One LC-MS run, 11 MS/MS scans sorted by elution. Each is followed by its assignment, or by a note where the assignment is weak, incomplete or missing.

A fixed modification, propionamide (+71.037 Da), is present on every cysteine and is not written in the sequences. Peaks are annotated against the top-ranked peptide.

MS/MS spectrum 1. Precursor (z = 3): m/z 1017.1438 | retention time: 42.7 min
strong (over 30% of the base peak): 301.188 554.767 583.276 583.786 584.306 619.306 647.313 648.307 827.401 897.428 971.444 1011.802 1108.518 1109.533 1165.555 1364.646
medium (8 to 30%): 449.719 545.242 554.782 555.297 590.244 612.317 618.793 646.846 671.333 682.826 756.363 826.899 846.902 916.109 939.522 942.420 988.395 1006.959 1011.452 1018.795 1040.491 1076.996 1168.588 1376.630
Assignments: 301.188 -> y3, 584.306 -> y6, 671.333 -> y7, 897.428 -> y9, 1108.518 -> y12, 554.767 -> y12^2, 1165.555 -> y13, 583.276 -> y13^2, 618.793 -> y14^2, 647.313 -> y15^2, 1364.646 -> y16, 682.826 -> y16^2, 555.297 -> b8, 612.317 -> b9, 756.363 -> b11, 827.401 -> b12, 1040.491 -> b15, 1168.588 -> b17, 1011.452 -> precursor-17^3
Peptide candidates:
1. GLGAGAGAGGSAGGVGATGGAGCAGAGPGGPESPDAGPK - 90%
Mass error: +4.6 ppm
Bond coverage: 15 of 38
Protein: Metabotropic glutamate receptor 5 (GRM5, P41594)
Neutral mass: 3048.410 Da
Residues whose order the peaks leave open: G1-A8, G10-S11, G13-V15, G16-A17, T18-C23, P28-G30, P31-E32, P34-A36, G37-K39

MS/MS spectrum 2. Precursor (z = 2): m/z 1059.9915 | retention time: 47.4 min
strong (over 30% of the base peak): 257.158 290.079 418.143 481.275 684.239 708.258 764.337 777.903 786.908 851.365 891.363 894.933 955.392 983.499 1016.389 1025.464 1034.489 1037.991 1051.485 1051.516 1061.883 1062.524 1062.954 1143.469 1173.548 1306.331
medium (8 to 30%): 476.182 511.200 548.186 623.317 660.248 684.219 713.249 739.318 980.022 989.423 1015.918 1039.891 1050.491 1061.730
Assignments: 786.908 -> y14^2, 418.143 -> b3, 684.239 -> b5, 257.158 -> y2-17, 777.903 -> y14-18^2, 1051.485 -> precursor-17^2
Peptide candidates:
1. CNEEHPAYLASDEITTVR - 60%
Neutral mass: 2117.968 Da

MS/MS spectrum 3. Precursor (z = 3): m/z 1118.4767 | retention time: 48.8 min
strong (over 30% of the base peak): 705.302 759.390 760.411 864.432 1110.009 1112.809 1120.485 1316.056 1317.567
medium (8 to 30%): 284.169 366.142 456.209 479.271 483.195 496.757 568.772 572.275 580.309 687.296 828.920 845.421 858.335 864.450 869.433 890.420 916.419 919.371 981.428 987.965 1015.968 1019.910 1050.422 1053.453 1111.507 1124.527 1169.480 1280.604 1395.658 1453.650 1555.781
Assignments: 864.450 -> y8, 496.757 -> y9^2, 568.772 -> y11^2, 1280.604 -> y13, 1395.658 -> y14, 1316.056 -> y27^2, 1169.480 -> y24-18^2, 705.302 -> b8-18, 1112.809 -> precursor-17^3
Peptide candidates:
1. SSSSTSSVSSTAGEGEAMEEGDSGGSQPSTTSPFK - 60%
Neutral mass: 3352.408 Da

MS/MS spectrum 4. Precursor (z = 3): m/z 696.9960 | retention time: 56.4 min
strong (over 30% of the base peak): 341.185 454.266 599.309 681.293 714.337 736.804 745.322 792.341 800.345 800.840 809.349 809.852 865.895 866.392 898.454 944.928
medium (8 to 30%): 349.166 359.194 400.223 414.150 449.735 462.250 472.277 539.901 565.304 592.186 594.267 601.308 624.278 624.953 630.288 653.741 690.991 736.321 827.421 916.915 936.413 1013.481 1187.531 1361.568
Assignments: 349.166 -> y2, 462.250 -> y3, 599.309 -> y4, 714.337 -> y5, 827.421 -> y6, 898.454 -> y7, 449.735 -> y7^2, 1013.481 -> y8, 1187.531 -> y9, 594.267 -> y9^2, 1361.568 -> y10, 681.293 -> y10^2, 745.322 -> y11^2, 809.349 -> y12^2, 865.895 -> y13^2, 944.928 -> y15^2, 630.288 -> y15^3, 359.194 -> b4, 472.277 -> b5, 736.321 -> y11-18^2, 736.804 -> y11-17^2, 800.345 -> y12-18^2, 800.840 -> y12-17^2, 936.413 -> y15-17^2, 341.185 -> b4-18, 454.266 -> b5-18, 690.991 -> precursor-18^3, 592.186 -> internal-QCCD, 809.852 -> y12^2 isotope, 866.392 -> y13^2 isotope
Peptide candidates:
1. SLGTIQQCCDAIDHLCR - 99%
Mass error: +5.3 ppm
Bond coverage: 13 of 16
Protein: DNA-dependent protein kinase catalytic subunit (PRKDC, P78527)
Neutral mass: 2087.966 Da
Residues whose order the peaks leave open: S1-L2, G3-T4, C16-R17

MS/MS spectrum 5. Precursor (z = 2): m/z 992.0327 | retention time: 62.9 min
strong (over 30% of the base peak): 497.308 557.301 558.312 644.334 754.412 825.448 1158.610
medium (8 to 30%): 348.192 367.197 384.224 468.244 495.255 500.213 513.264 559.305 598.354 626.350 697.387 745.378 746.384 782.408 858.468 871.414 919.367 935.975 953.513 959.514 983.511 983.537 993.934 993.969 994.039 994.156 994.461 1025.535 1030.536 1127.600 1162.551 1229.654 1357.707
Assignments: 557.301 -> y5, 644.334 -> y6, 745.378 -> y7, 858.468 -> y8, 959.514 -> y9, 1158.610 -> y11, 1229.654 -> y12, 1357.707 -> y13, 384.224 -> b4, 497.308 -> b5, 626.350 -> b6, 754.412 -> b7, 825.448 -> b8, 953.513 -> b9, 367.197 -> b4-17, 598.354 -> a6, 983.511 -> precursor-17^2
Peptide candidates:
1. LQAALEQAQATLTSPEVGR - 99%
Mass error: +3.8 ppm
Bond coverage: 11 of 18
Protein: Nesprin-1 (SYNE1, Q8NF91)
Neutral mass: 1982.051 Da
Residues whose order the peaks leave open: L1-A4, P15-R19

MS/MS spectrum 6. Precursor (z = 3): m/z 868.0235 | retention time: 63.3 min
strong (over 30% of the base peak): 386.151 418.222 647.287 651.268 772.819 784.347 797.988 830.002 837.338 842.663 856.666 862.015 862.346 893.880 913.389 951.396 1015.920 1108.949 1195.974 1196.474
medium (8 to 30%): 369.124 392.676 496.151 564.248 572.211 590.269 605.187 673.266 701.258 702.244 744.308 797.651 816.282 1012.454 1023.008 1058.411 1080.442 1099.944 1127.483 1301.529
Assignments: 418.222 -> y3, 590.269 -> y5, 647.287 -> y6, 784.347 -> y7, 392.676 -> y7^2, 913.389 -> y8, 1012.454 -> y9, 1127.483 -> y10, 564.248 -> y10^2, 651.268 -> y11^2, 744.308 -> y12^2, 772.819 -> y13^2, 837.338 -> y14^2, 893.880 -> y15^2, 951.396 -> y16^2, 1015.920 -> y17^2, 1080.442 -> y18^2, 1108.949 -> y19^2, 1195.974 -> y20^2, 797.651 -> y20^3, 830.002 -> y21^3, 386.151 -> b3, 572.211 -> b5, 701.258 -> b6, 816.282 -> b7, 1058.411 -> b9, 1099.944 -> y19-18^2, 369.124 -> b3-17, 862.015 -> precursor-18^3, 862.346 -> precursor-17^3, 702.244 -> internal-PCGEED, 797.988 -> y20^3 isotope, 1196.474 -> y20^2 isotope
Peptide candidates:
1. NPCGEEDLEGWCDVEHGGDGWR - 99%
Mass error: +7.7 ppm
Bond coverage: 18 of 21
Protein: F-box only protein 2 (FBXO2, Q9UK22)
Neutral mass: 2601.049 Da
Residues whose order the peaks leave open: G18-D19, G20-R22

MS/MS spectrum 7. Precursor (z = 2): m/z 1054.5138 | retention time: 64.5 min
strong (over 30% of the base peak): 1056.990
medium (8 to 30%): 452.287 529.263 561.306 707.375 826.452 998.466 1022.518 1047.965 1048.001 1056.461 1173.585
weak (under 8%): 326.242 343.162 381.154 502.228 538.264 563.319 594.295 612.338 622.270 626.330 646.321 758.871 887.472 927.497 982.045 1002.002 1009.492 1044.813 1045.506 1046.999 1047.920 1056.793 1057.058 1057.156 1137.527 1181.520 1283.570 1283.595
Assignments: 594.295 -> y6, 707.375 -> y7, 1181.520 -> y12, 452.287 -> b5, 626.330 -> b6, 826.452 -> b8, 927.497 -> b9, 1022.518 -> precursor-64^2, 1045.506 -> precursor-18^2
Peptide candidates:
1. LPGAICSLTCGGADIGTAM[Oxidation]AK - 90%
Mass error: +0.9 ppm
Bond coverage: 6 of 20
Protein: Alpha-aminoadipic semialdehyde dehydrogenase (ALDH7A1, P49419)
Neutral mass: 2107.013 Da
Residues whose order the peaks leave open: L1-I5, S7-L8, C10-D14, G16-K21

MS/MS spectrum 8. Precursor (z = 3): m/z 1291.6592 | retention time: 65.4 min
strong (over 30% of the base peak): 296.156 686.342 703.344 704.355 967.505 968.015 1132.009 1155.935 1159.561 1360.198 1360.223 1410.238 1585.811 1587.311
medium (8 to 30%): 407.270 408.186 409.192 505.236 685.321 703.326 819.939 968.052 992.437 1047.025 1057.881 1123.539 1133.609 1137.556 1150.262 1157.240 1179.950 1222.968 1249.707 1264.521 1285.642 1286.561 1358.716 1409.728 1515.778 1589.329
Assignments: 407.270 -> y3, 967.505 -> y17^2, 1358.716 -> y25^2, 1585.811 -> y29^2, 408.186 -> b4, 505.236 -> b5, 703.344 -> b7, 685.321 -> b7-18, 1285.642 -> precursor-18^3
Peptide candidates:
1. [Gln->pyro-Glu]-QPQAPPTPQQTPSTQAQGLPAQAQATPQHQQQLFLK - 60%
Neutral mass: 3871.956 Da

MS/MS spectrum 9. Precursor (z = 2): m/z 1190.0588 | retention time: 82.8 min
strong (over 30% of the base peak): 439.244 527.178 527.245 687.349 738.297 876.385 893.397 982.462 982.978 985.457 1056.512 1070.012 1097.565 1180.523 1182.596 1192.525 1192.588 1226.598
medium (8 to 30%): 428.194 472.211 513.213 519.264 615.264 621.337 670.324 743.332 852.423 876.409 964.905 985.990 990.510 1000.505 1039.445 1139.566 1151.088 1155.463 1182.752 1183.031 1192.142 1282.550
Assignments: 687.349 -> y6, 1000.505 -> y9, 1097.565 -> y10, 1226.598 -> y11, 893.397 -> b8, 1282.550 -> b11, 670.324 -> y6-17, 527.245 -> b5-18, 615.264 -> b6-17
Peptide candidates:
1. QESTVSFNPYEPELAPWAADK - 90%
Mass error: -1.5 ppm
Bond coverage: 5 of 20
Protein: Tyrosine-protein kinase SYK (SYK, P43405)
Neutral mass: 2378.103 Da
Residues whose order the peaks leave open: Q1-N8, P9-Y10, E13-A15, P16-K21

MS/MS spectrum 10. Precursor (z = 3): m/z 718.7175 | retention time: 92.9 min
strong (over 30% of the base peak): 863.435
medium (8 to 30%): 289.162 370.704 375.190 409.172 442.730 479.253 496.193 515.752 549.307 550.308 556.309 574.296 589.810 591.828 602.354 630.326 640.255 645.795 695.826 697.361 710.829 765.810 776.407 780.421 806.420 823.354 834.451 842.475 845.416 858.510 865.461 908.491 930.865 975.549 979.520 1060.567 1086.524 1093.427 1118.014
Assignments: 289.162 -> y2, 602.354 -> y5, 776.407 -> y6, 863.435 -> y7, 845.416 -> y7-18
Peptide candidates:
1. IQELSFSPYLISCTVINR - 60%
Neutral mass: 2153.131 Da

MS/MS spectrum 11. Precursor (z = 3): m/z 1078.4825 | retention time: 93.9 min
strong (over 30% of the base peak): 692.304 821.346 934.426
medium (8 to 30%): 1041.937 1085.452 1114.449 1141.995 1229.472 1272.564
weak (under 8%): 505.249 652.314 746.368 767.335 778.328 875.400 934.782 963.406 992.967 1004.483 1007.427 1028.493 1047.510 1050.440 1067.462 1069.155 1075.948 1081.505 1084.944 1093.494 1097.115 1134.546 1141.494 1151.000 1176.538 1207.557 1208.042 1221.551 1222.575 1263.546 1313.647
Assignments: 692.304 -> y6, 821.346 -> y7, 934.426 -> y8, 1047.510 -> y9, 1134.546 -> y10, 505.249 -> b4, 652.314 -> b5, 767.335 -> b6, 1114.449 -> b9, 1229.472 -> b10
Peptide candidates:
1. TQQFFDEM[Oxidation]ADPDLLEESSSLLEPSEM[Oxidation]GR - 90%
Mass error: +6.0 ppm
Bond coverage: 10 of 27
Protein: V-type proton ATPase 116 kDa subunit a 1 (ATP6V0A1, Q93050)
Neutral mass: 3232.426 Da
Residues whose order the peaks leave open: T1-F4, E7-A9, P11-S18, P23-R28

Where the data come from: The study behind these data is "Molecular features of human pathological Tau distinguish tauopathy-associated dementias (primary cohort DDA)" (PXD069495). Sample: Homo sapiens. The sample: material: cerebral cortex; clinical group: chronic traumatic encephalopathy; extract: sarkosyl-insoluble fraction. Enzyme: trypsin. Instrument: timsTOF Pro.